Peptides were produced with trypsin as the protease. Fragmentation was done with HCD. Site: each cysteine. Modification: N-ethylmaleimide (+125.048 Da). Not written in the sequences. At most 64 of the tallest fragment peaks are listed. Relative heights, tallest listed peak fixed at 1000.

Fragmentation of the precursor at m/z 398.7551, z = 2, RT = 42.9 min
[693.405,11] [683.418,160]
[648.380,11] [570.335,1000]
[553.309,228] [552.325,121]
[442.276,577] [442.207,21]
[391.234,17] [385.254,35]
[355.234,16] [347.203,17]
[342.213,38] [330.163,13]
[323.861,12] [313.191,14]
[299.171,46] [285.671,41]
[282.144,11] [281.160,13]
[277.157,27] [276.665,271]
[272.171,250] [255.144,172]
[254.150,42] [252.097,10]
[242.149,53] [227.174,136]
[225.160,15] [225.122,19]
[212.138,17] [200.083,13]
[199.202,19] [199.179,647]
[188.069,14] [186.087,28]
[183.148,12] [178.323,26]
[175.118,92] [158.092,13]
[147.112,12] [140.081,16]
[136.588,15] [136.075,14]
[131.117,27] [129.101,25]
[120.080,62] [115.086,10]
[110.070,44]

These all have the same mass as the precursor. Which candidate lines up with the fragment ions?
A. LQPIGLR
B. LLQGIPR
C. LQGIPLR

B.

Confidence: 99%
Peaks accounted for:
y5	570.335
a2	199.179
y4	442.276
y2	272.171
y5-NH3	553.309
y2-NH3	255.144
y6	683.418
b2	227.174
y1	175.118
internal-LQ	242.149
internal-LQG	299.171
y5++	285.671
y6++	342.213
y3	385.254
internal-QG	186.087
y5-NH3++	277.157
b3	355.234
y1-NH3	158.092